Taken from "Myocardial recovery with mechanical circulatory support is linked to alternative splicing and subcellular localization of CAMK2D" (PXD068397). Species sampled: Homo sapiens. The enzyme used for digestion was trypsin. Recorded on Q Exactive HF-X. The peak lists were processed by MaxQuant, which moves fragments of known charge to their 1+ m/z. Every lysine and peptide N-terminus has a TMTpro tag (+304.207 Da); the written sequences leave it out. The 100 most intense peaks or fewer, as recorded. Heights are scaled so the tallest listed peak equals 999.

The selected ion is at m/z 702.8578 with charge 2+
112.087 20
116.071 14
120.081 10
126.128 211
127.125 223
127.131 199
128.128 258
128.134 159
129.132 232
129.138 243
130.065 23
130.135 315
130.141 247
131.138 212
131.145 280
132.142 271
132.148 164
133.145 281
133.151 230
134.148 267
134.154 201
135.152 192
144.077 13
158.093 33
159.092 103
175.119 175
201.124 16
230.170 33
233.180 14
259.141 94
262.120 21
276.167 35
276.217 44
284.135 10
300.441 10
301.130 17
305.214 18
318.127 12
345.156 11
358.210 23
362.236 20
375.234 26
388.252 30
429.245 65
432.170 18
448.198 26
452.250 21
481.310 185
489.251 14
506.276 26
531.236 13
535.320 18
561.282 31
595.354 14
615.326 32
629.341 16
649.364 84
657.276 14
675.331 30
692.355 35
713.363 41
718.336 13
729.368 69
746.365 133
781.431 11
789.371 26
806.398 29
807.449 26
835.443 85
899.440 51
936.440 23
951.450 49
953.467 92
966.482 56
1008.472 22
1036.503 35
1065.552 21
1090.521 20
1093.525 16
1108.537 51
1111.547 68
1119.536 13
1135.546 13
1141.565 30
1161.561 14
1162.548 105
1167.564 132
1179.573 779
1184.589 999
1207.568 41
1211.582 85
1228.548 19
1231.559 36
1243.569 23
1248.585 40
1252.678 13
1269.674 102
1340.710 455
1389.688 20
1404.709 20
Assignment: M[Oxidation]FNWMVTR - confident
Mods: oxidation on M1
Elemental formula: C57[13C]7H98N14[15N]2O15S2
Precursor mass error: -0.3 ppm
Matched intensity: 57%
Backbone bonds with an ion: 7 of 7
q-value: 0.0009
Neutral mass: 1403.701 Da
Ions assigned:
m/z 175.119: y1
m/z 276.167: y2
m/z 375.234: y3
m/z 506.276: y4
m/z 692.355: y5
m/z 806.398: y6
m/z 953.467: y7
m/z 452.250: b1
m/z 713.363: b3
m/z 899.440: b4
m/z 158.093: y1-17
m/z 259.141: y2-17
m/z 358.210: y3-17
m/z 489.251: y4-17
m/z 675.331: y5-17
m/z 789.371: y6-17
m/z 936.440: y7-17
m/z 535.320: b2-64
m/z 649.364: b3-64
m/z 835.443: b4-64
m/z 966.482: b5-64
m/z 1065.552: b6-64
m/z 1111.547: b6-18
m/z 1404.709: parent
m/z 112.087: Imm-R-17
m/z 120.081: Imm-F
m/z 159.092: Imm-W
m/z 305.214: cleaved tag
m/z 126.128: reporter ion
m/z 127.125: reporter ion
m/z 127.131: reporter ion
m/z 128.128: reporter ion
m/z 128.134: reporter ion
m/z 129.132: reporter ion
m/z 129.138: reporter ion
m/z 130.135: reporter ion
m/z 130.141: reporter ion
m/z 131.138: reporter ion
m/z 131.145: reporter ion
m/z 132.142: reporter ion
m/z 132.148: reporter ion
m/z 133.145: reporter ion
m/z 133.151: reporter ion
m/z 134.148: reporter ion
m/z 134.154: reporter ion
m/z 135.152: reporter ion